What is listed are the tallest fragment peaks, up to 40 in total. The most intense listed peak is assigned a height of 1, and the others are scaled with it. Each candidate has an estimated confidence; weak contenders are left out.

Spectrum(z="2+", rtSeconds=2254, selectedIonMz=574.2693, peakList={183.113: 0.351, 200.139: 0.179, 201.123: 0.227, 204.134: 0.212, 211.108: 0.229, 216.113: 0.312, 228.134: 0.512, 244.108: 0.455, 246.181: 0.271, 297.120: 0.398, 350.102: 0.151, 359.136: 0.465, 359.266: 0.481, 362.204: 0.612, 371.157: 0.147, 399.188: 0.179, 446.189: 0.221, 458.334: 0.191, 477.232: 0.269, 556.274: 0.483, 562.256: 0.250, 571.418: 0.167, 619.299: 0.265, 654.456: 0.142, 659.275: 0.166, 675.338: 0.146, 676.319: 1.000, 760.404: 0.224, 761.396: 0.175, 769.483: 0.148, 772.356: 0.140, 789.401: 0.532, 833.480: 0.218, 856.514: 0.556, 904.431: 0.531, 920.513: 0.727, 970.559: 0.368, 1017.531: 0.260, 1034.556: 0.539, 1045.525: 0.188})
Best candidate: GWDLGGAGAGMR
Match probability: 90%
Chemical formula: C48H74N16O15S; Calculated monoisotopic mass: 1146.5240 Da; Error: +0.0 ppm; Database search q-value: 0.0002; Source protein: Sulfite reductase, dissimilatory-type, alpha subunit (dsrA-1, Q8K5E9); Taxon: Chlorobaculum tepidum; Neutral mass: 1146.524 Da; Order not shown by the fragments: G1-W2, G6-R12
Matched peaks: 216.113 a2 | 244.108 b2 | 359.136 b3 | 619.299 y7 | 676.319 y8 | 789.401 y9 | 904.431 y10
Apparently also in the isolation window: INSDM[+15.9949]LVLVK (2+, m/z 574.32): 228.134 b2 | 246.181 y2 | 359.266 y3 | 458.334 y4 | 571.418 y5 | 833.480 y7 | 920.513 y8 | 1034.556 y9

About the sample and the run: Sample from Chlorobaculum tepidum TLS. Recorded for this sample: material: extracellular sulfur globules; time: 40 hours post incubation. The digest was prepared with trypsin. Fragmented by HCD.